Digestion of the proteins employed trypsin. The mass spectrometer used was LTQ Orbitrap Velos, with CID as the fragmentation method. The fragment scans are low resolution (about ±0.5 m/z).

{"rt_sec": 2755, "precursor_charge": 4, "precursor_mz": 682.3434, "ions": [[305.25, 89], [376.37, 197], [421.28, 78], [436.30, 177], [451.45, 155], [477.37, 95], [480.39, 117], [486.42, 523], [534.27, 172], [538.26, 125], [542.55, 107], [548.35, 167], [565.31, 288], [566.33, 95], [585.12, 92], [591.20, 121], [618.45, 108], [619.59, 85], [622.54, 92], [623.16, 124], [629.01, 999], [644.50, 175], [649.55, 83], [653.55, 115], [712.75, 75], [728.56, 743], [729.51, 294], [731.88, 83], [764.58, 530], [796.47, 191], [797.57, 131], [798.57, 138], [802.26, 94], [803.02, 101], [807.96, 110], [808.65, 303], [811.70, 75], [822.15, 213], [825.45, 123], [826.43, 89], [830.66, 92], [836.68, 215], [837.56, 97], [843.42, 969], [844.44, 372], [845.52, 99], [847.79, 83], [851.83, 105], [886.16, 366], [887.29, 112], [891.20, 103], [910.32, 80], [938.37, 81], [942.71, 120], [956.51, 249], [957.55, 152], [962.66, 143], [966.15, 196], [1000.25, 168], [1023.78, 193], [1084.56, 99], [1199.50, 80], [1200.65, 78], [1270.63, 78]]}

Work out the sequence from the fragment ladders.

Neutral mass 2725.344 Da (precursor m/z 682.3434, 4+).

Take water plus a proton (19.018) as the start and read the y series from the C-terminus:
y(n) 436.30: +417.28 = an unassigned stretch
y(n) 565.31: +129.01 = E
y(n) 728.56: +163.25 = Y
y(n) 843.42: +114.86 = D
y(n) 956.51: +113.09 = L/I
y(n) 1084.56: +128.05 = Q
y(n) 1199.50: +114.94 = D
y(n) 1270.63: +71.13 = A
Remaining mass between the last y ion and MH+: 1455.72 = an unassigned stretch

b ions, from the N-terminus, starting at a proton (1.007):
b1 376.37: +375.36 = A with the terminal +304.21
b2 477.37: +101.00 = T
b3 534.27: +56.90 = G
b5 796.47: +262.20 = a mass that would fit D + F, or D + M(+15.99), or M + M, or V + Y
b(n) 910.32: +113.85 = a mass that would fit N, or G + G

From b 910.32, y 1270.63 and the neutral mass: 546.41 = a mass that would fit K(+304.21) + N

Partial sequence: [iTRAQ8plex]-ATG{262.20}{113.85}{546.41}ADQLDYE{417.28}. L stands for leucine or isoleucine, which have the same mass.

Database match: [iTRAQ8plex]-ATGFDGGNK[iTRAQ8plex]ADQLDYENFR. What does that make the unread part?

262.20: FD, 262.095 by calculation
113.85: GG, 114.043 by calculation
546.41: NK[iTRAQ8plex], 546.343 by calculation
417.28: NFR, 417.212 by calculation
Its calculated mass is 2725.356 Da, and the precursor gives 2725.344.

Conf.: high
Peaks accounted for: 305.25 y2-NH3, 376.37 b1, 436.30 y3, 477.37 b2, 534.27 b3, 548.35 y4-NH3, 565.31 y4, 566.33 y4+i, 728.56 y5, 729.51 y5+i, 764.58 b10^2, 796.47 b5, 822.15 b11^2, 825.45 y6-H2O or a6, 843.42 y6, 844.44 y6+i, 886.16 b12^2, 910.32 b7, 942.71 b13^2, 956.51 y7, 957.55 y7+i, 966.15 y14^2, 1000.25 b14^2, 1023.78 y15^2, 1084.56 y8, 1199.50 y9, 1270.63 y10